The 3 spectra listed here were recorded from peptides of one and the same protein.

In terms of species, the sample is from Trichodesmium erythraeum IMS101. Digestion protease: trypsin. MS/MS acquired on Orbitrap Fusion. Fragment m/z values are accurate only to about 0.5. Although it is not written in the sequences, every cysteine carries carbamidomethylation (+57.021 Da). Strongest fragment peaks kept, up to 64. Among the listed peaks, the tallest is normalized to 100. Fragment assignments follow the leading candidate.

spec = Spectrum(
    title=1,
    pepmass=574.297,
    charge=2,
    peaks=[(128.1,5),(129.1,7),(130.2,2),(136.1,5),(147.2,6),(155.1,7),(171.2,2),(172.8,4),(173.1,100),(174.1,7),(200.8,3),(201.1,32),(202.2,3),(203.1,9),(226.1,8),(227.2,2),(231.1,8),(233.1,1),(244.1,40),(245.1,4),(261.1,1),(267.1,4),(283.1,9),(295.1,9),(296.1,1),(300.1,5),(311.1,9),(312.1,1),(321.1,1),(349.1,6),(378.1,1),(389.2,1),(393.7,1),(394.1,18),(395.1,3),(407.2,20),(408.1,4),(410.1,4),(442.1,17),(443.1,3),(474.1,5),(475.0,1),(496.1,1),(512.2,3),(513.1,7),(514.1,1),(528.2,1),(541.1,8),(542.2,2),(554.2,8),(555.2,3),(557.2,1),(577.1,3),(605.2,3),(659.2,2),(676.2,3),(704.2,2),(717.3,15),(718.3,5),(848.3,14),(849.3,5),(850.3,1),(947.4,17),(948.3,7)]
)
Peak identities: 147.2 [y1], 244.1 [y2], 407.2 [y3], 554.2 [y4], 717.3 [y5], 848.3 [y6], 947.4 [y7], 474.1 [y7++], 201.1 [b2], 300.1 [b3], 226.1 [y2-H2O], 283.1 [b3-NH3], 173.1 [a2], 136.1 [Y immonium], 408.1 [y3 iso1], 555.2 [y4 iso1], 718.3 [y5 iso1], 849.3 [y6 iso1], 948.3 [y7 iso1]
Candidate: TVVMYFYPK - confident

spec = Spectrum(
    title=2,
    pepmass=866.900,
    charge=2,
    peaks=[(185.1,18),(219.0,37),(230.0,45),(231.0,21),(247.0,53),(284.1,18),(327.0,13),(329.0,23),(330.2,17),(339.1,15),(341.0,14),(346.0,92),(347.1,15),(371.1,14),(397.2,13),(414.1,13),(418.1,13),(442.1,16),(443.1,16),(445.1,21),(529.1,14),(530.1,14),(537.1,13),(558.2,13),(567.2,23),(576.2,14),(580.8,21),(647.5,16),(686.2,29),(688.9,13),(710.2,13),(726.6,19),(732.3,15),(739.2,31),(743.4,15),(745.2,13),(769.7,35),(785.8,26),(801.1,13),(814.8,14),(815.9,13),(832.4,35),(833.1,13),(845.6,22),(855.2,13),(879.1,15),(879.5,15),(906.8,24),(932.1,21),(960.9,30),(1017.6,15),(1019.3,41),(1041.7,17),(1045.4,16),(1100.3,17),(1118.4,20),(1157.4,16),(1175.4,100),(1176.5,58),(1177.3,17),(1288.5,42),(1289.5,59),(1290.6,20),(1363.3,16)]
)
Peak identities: 284.1 [y2], 371.1 [y3], 442.1 [y4], 686.2 [y6], 801.1 [y7], 1019.3 [y9], 1118.4 [y10], 1175.4 [y11], 1288.5 [y12], 247.0 [b2], 346.0 [b3], 445.1 [b4], 558.2 [b5], 1157.4 [y11-H2O], 219.0 [a2], 530.1 [a5], 1176.5 [y11 iso1]
Candidate: DMVVLGVSMDDEASHK - confident

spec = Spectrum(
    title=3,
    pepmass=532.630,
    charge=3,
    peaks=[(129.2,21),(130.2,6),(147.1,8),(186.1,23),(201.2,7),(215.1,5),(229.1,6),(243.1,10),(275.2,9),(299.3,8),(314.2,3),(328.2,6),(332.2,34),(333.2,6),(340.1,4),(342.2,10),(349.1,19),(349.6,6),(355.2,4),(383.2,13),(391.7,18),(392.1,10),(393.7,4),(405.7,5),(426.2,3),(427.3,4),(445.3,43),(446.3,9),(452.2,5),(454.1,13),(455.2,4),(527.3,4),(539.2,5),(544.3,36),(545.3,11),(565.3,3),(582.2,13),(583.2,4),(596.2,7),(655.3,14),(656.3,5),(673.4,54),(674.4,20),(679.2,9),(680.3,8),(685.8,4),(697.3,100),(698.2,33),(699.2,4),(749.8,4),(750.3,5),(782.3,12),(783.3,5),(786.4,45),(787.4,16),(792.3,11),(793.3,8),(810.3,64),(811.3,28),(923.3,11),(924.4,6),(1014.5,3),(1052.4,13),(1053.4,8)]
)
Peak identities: 147.1 [y1], 275.2 [y2], 332.2 [y3], 445.3 [y4], 544.3 [y5], 673.4 [y6], 786.4 [y7], 393.7 [y7++], 1014.5 [y9], 383.2 [b4], 454.1 [b5], 582.2 [b6], 697.3 [b7], 349.1 [b7++], 810.3 [b8], 405.7 [b8++], 923.3 [b9], 1052.4 [b10], 314.2 [y3-H2O], 427.3 [y4-H2O], 655.3 [y6-H2O], 565.3 [b6-NH3], 679.2 [b7-H2O], 340.1 [b7-H2O++], 792.3 [b8-H2O], 355.2 [a4], 446.3 [y4 iso1], 455.2 [b5 iso1], 545.3 [y5 iso1], 583.2 [b6 iso1], 674.4 [y6 iso1], 698.2 [b7 iso1], 787.4 [y7 iso1], 811.3 [b8 iso1], 924.4 [b9 iso1], 1053.4 [b10 iso1]
Candidate: TGSHAQDILEVIGKK - confident

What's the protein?
thioredoxin-dependent peroxiredoxin (Tery_3959, Q10XN9).

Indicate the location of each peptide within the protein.
TVVMYFYPK (31-39), DMVVLGVSMDDEASHK (63-78), TGSHAQDILEVIGKK (132-146).

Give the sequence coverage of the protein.
They cover 27% of the protein, 40 of its 146 residues.